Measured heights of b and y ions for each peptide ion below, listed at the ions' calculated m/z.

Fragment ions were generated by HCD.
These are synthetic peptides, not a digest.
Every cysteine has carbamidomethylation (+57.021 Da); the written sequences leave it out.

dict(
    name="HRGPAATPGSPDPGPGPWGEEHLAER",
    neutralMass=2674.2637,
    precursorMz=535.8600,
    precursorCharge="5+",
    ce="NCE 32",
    peaks=[
    (175.12, 14, "y1+"),
    (252.13, 4, "y6+++"),
    (260.14, 5, "b5++"),
    (294.17, 8, "b2+"),
    (295.66, 10, "b6++"),
    (304.16, 6, "y2+"),
    (313.17, 9, "y5++"),
    (346.19, 35, "b7++"),
    (351.19, 2, "b3+"),
    (375.20, 24, "y3+"),
    (376.18, 11, "y9+++"),
    (377.70, 4, "y6++"),
    (394.71, 4, "b8++"),
    (408.53, 21, "y10+++"),
    (414.54, 1, "b13+++"),
    (423.22, 33, "b9++"),
    (427.54, 6, "y11+++"),
    (433.55, 2, "b14+++"),
    (442.22, 2, "y7++"),
    (448.24, 1, "b4+"),
    (459.89, 68, "y12+++"),
    (466.74, 71, "b10++"),
    (470.73, 12, "y8++"),
    (478.90, 5, "y13+++"),
    (488.28, 22, "y4+"),
    (511.25, 56, "y14+++"),
    (515.26, 1, "b11++"),
    (519.28, 7, "b5+"),
    (563.77, 37, "y9++"),
    (572.78, 97, "b12++"),
    (579.28, 3, "b18+++"),
    (590.32, 25, "b6+"),
    (612.29, 76, "y10++"),
    (621.30, 3, "b13++"),
    (625.34, 20, "y5+"),
    (640.80, 65, "y11++"),
    (641.30, 45, "b20+++"),
    (649.82, 23, "b14++"),
    (689.33, 100, "y12++"),
    (691.36, 58, "b7+"),
    (717.84, 52, "y13++"),
    (726.85, 2, "b16++"),
    (754.38, 16, "y6+"),
    (766.37, 61, "y14++"),
    (823.88, 2, "y15++"),
    (845.44, 8, "b9+"),
    (872.41, 2, "y16++"),
    (883.43, 9, "y7+"),
    (932.47, 8, "b10+"),
    (940.45, 42, "y8+"),
    (1126.53, 15, "y9+"),
    (1144.55, 2, "b12+"),
    (1223.58, 8, "y10+"),
    (1280.60, 8, "y11+"),
    (1377.65, 2, "y12+")
]
)

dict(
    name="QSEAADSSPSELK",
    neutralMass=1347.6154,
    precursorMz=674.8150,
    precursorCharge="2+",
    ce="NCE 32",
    peaks=[
    (147.11, 27, "y1+"),
    (216.10, 27, "b2+"),
    (260.20, 28, "y2+"),
    (345.14, 18, "b3+"),
    (389.24, 5, "y3+"),
    (416.18, 3, "b4+"),
    (476.27, 5, "y4+"),
    (487.21, 3, "b5+"),
    (573.32, 86, "y5+"),
    (660.36, 33, "y6+"),
    (747.39, 68, "y7+"),
    (862.42, 100, "y8+"),
    (933.45, 81, "y9+"),
    (1004.49, 51, "y10+"),
    (1133.53, 31, "y11+"),
    (1220.56, 16, "y12+")
]
)

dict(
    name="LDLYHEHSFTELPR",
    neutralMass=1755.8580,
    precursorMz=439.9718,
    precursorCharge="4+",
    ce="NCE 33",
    peaks=[
    (136.59, 4, "y2++"),
    (175.12, 53, "y1+"),
    (193.13, 2, "y3++"),
    (229.12, 30, "b2+"),
    (272.17, 100, "y2+"),
    (342.20, 5, "b3+"),
    (385.26, 37, "y3+"),
    (454.72, 8, "b7++"),
    (498.23, 13, "b8++"),
    (514.30, 31, "y4+"),
    (558.28, 4, "y9++"),
    (571.77, 2, "b9++"),
    (615.35, 30, "y5+"),
    (622.29, 2, "b10++"),
    (626.81, 9, "y10++"),
    (708.34, 5, "y11++"),
    (762.41, 7, "y6+"),
    (771.37, 4, "b6+"),
    (849.45, 7, "y7+"),
    (908.43, 5, "b7+"),
    (986.51, 3, "y8+"),
    (995.46, 3, "b8+"),
    (1115.55, 3, "y9+")
]
)

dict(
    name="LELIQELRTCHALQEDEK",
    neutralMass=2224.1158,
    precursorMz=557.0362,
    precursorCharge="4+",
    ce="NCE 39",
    peaks=[
    (147.11, 43, "y1+"),
    (243.13, 100, "b2+"),
    (276.16, 50, "y2+"),
    (356.22, 9, "b3+"),
    (391.18, 23, "y3+"),
    (485.24, 5, "y8++"),
    (520.22, 22, "y4+"),
    (569.31, 3, "b14+++"),
    (586.28, 3, "y14+++"),
    (612.32, 9, "b15+++"),
    (623.98, 5, "y15+++"),
    (648.28, 19, "y5+"),
    (693.83, 6, "y11++"),
    (697.37, 16, "b11++"),
    (750.37, 18, "y12++"),
    (761.37, 30, "y6+"),
    (814.89, 22, "y13++"),
    (832.40, 23, "y7+"),
    (878.92, 46, "y14++"),
    (935.46, 18, "y15++"),
    (969.46, 7, "y8+"),
    (1230.54, 4, "y10+")
]
)

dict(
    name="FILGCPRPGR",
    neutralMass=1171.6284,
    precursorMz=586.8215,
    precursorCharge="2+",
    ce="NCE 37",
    peaks=[
    (175.12, 96, "y1+"),
    (261.16, 100, "b2+"),
    (291.68, 11, "y5++"),
    (329.19, 57, "y3+"),
    (371.69, 10, "y6++"),
    (400.20, 10, "y7++"),
    (456.75, 80, "y8++"),
    (513.29, 56, "y9++"),
    (582.35, 11, "y5+"),
    (799.40, 34, "y7+"),
    (844.45, 11, "b7+"),
    (912.48, 60, "y8+"),
    (998.52, 13, "b9+")
]
)

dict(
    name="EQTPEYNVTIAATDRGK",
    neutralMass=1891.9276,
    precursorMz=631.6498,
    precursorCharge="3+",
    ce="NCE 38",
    peaks=[
    (147.11, 11, "y1+"),
    (204.13, 4, "y2+"),
    (258.11, 20, "b2+"),
    (324.18, 4, "y6++"),
    (359.16, 8, "b3+"),
    (359.70, 5, "y7++"),
    (360.24, 24, "y3+"),
    (475.26, 7, "y4+"),
    (576.31, 20, "y5+"),
    (585.25, 4, "b5+"),
    (647.35, 45, "y6+"),
    (718.38, 100, "y7+"),
    (767.90, 6, "y14++"),
    (818.42, 3, "y15++"),
    (831.47, 45, "y8+"),
    (932.52, 73, "y9+"),
    (1031.58, 16, "y10+"),
    (1145.63, 20, "y11+"),
    (1308.69, 16, "y12+"),
    (1437.73, 6, "y13+")
]
)

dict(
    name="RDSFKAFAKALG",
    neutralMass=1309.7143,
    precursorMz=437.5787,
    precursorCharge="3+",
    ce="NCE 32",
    peaks=[
    (189.12, 27, "y2+"),
    (272.14, 20, "b2+"),
    (303.68, 7, "y6++"),
    (353.19, 62, "b6++"),
    (359.17, 46, "b3+"),
    (388.26, 22, "y4+"),
    (426.72, 11, "b7++"),
    (459.29, 32, "y5+"),
    (462.24, 6, "b8++"),
    (506.24, 100, "b4+"),
    (526.29, 22, "b9++"),
    (561.81, 29, "b10++"),
    (606.36, 25, "y6+"),
    (634.33, 62, "b5+"),
    (677.40, 19, "y7+"),
    (705.37, 21, "b6+"),
    (923.47, 10, "b8+")
]
)

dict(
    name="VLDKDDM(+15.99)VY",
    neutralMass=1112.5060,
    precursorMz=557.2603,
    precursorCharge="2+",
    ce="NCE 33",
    peaks=[
    (182.08, 97, "y1+"),
    (213.16, 37, "b2+"),
    (281.15, 17, "y2+"),
    (328.19, 6, "b3+"),
    (343.67, 10, "b6++"),
    (417.19, 17, "b7++"),
    (428.18, 3, "y3+"),
    (456.28, 2, "b4+"),
    (571.31, 9, "b5+"),
    (686.34, 32, "b6+"),
    (786.33, 6, "y6+"),
    (833.37, 100, "b7+"),
    (901.36, 42, "y7+"),
    (932.44, 22, "b8+"),
    (1014.44, 17, "y8+")
]
)

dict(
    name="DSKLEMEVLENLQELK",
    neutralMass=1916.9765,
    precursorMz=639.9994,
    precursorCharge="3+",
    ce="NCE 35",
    peaks=[
    (147.11, 31, "y1+"),
    (203.07, 3, "b2+"),
    (260.20, 28, "y2+"),
    (331.16, 6, "b3+"),
    (389.24, 29, "y3+"),
    (417.19, 12, "b7++"),
    (444.25, 8, "b4+"),
    (466.72, 6, "b8++"),
    (493.78, 5, "y8++"),
    (517.30, 30, "y4+"),
    (573.29, 34, "b5+"),
    (587.79, 4, "b10++"),
    (630.38, 26, "y5+"),
    (704.33, 28, "b6+"),
    (744.43, 79, "y6+"),
    (833.37, 77, "b7+"),
    (873.47, 100, "y7+"),
    (932.44, 58, "b8+"),
    (986.55, 52, "y8+"),
    (1045.52, 7, "b9+"),
    (1085.62, 9, "y9+")
]
)

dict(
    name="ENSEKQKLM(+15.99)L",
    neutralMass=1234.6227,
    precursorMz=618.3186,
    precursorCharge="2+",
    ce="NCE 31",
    peaks=[
    (244.09, 37, "b2+"),
    (279.14, 100, "y2+"),
    (331.12, 27, "b3+"),
    (392.22, 32, "y3+"),
    (496.78, 63, "y8++"),
    (520.32, 32, "y4+"),
    (552.77, 68, "b9++"),
    (553.80, 40, "y9++"),
    (648.37, 61, "y5+"),
    (716.32, 26, "b6+"),
    (776.47, 80, "y6+"),
    (844.42, 37, "b7+"),
    (957.50, 55, "b8+"),
    (992.54, 48, "y8+")
]
)

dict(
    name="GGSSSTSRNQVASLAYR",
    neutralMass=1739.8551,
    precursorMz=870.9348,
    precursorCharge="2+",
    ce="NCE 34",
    peaks=[
    (175.12, 100, "y1+"),
    (202.08, 10, "b3+"),
    (338.18, 21, "y2+"),
    (409.22, 25, "y3+"),
    (481.72, 12, "b10++"),
    (522.30, 12, "y4+"),
    (531.25, 10, "b11++"),
    (589.33, 11, "y10++"),
    (609.34, 31, "y5+"),
    (610.29, 15, "b13++"),
    (632.84, 13, "y11++"),
    (680.37, 56, "y6+"),
    (683.37, 8, "y12++"),
    (702.35, 7, "b15++"),
    (720.33, 15, "b8+"),
    (726.88, 19, "y13++"),
    (770.40, 8, "y14++"),
    (779.44, 37, "y7+"),
    (813.91, 7, "y15++"),
    (834.37, 14, "b9+"),
    (907.50, 34, "y8+"),
    (962.43, 20, "b10+"),
    (1021.54, 54, "y9+"),
    (1061.50, 19, "b11+"),
    (1132.53, 19, "b12+"),
    (1219.57, 21, "b13+"),
    (1332.65, 19, "b14+"),
    (1403.69, 36, "b15+"),
    (1566.75, 36, "b16+")
]
)